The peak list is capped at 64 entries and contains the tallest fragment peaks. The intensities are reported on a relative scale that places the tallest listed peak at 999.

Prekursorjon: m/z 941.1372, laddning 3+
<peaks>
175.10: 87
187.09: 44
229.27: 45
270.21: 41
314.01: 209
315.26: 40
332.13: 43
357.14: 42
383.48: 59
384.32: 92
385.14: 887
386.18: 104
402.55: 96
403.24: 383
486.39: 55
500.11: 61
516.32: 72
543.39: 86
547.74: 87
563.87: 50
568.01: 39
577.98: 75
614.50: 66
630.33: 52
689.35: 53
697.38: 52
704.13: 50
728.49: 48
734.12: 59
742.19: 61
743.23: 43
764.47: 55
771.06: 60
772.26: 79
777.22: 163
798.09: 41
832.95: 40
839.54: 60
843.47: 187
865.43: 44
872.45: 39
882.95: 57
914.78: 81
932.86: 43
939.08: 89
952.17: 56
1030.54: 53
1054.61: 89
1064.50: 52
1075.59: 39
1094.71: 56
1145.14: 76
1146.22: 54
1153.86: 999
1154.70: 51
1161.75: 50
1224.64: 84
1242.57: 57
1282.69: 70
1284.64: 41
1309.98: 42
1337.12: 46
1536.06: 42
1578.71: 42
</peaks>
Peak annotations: 175.10 is y1 +R, 385.14 is y3 +PL, 486.39 is y4 +T, 543.39 is y5 +G, 614.50 is y6 +A, 728.49 is y7 +N, 843.47 is y8 +D, 914.78 is y9 +A, 1242.57 is y12 +AEQ, 1153.86 is y22++, 332.13 is b3 +(fo)-SES, 403.24 is b4 +A, 516.32 is b5 +I, 1282.69 is b12, 270.21 is y2-H2O, 1224.64 is y12-H2O, 314.01 is b3-H2O, 386.18 is y3 iso1
Best match: (fo)-SESAIPAAERIEPVTAEQADNAGTPLR
Confidence: 90%
Other contenders: none in contention
PTMs: formylation on the N-terminus
Elemental formula: C118H193N35O45
Calculated mass: 2820.3890 Da
Mass error: +0.3 ppm
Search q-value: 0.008
Precursor neutral mass: 2820.390 Da

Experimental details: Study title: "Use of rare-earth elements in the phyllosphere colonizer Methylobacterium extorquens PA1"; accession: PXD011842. Sample: Methylorubrum extorquens PA1. The digestion used trypsin. Spectra were acquired by HCD fragmentation; the instrument was Orbitrap Fusion. Fragment m/z values are accurate only to about 0.5.